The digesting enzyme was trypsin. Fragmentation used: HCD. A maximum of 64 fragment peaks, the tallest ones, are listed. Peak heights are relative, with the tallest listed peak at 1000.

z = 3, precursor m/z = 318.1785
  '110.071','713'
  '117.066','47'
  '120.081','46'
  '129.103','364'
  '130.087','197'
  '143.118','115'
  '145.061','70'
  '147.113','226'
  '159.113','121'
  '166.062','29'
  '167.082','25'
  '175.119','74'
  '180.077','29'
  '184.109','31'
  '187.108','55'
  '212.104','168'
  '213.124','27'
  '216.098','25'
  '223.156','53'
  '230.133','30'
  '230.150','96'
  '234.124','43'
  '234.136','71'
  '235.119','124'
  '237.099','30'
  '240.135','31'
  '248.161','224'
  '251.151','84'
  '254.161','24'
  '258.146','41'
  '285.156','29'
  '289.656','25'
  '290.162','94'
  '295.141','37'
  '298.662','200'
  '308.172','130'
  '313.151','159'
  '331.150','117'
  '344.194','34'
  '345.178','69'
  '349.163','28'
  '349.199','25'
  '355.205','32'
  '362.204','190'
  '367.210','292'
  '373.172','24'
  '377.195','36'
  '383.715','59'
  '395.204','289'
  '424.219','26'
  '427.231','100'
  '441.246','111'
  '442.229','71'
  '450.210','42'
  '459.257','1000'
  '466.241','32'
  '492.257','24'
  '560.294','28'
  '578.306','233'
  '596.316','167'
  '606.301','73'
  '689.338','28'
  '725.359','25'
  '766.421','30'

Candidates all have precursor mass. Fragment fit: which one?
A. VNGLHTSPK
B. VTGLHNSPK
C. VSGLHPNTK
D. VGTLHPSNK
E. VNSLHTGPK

VSGLHPNTK, listed as C. In terms of matched b and y ions, the counts are 3 for A, 3 for B, 12 for C, 3 for D and 2 for E.

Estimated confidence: high, 99%
Assignments:
- 110.071: imm. H
- 117.066: int SG-CO
- 129.103: y1-H2O
- 130.087: y1-NH3
- 145.061: int SG
- 147.113: y1
- 159.113: a2
- 184.109: int PN-CO
- 187.108: b2
- 212.104: int PN
- 216.098: int NT
- 223.156: int LH-CO
- 230.133: y4++
- 230.150: y2-H2O
- 235.119: int HP
- 240.135: int SGL-H2O
- 248.161: y2
- 251.151: int LH
- 258.146: int SGL
- 285.156: y8+++
- 289.656: y5-H2O++
- 295.141: int PNT-H2O
- 298.662: y5++
- 308.172: int GLH
- 313.151: int PNT
- 344.194: y3-H2O
- 345.178: y3-NH3
- 349.163: int HPN
- 355.205: y6++
- 362.204: y3
- 383.715: y7++
- 395.204: int SGLH
- 427.231: y8++
- 441.246: y4-H2O
- 442.229: y4-NH3
- 450.210: int HPNT
- 459.257: y4
- 578.306: y5-H2O
- 596.316: y5
- 766.421: y7